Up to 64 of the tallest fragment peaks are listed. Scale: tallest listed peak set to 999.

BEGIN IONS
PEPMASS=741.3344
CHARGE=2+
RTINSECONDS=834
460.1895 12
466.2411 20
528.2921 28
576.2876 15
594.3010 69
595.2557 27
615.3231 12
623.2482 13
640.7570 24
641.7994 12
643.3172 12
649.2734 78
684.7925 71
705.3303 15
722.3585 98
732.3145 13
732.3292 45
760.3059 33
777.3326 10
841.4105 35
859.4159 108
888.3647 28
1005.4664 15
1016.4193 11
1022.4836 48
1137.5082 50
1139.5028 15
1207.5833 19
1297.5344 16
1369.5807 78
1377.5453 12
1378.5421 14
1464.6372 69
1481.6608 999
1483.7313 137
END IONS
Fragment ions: 466.2411 = y3 | 594.3010 = y4 | 722.3585 = y5 | 859.4159 = y6 | 1022.4836 = y7 | 1137.5082 = y8 | 1297.5344 = y9 | 649.2734 = y9++ | 684.7925 = y10++ | 460.1895 = b4 | 623.2482 = b5 | 760.3059 = b6 | 888.3647 = b7 | 1016.4193 = b8 | 576.2876 = y4-H2O | 705.3303 = y5-NH3 | 1005.4664 = y7-NH3 | 640.7570 = y9-NH3++ | 595.2557 = a5 | 732.3145 = a6 | 732.3292 = parent-H2O++ | 1481.6608 = parent
Hits:
  LAC(+57.02)DYHQQQYR (confidence 0.50)
  IAC(+57.02)DYHQQQYR (confidence 0.50)

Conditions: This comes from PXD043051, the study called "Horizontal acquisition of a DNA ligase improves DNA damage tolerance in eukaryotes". Organism(s): Adineta vaga. Sample conditions: material: whole animal soluble protein extract. Cleavage enzyme: trypsin. Measured on timsTOF Pro.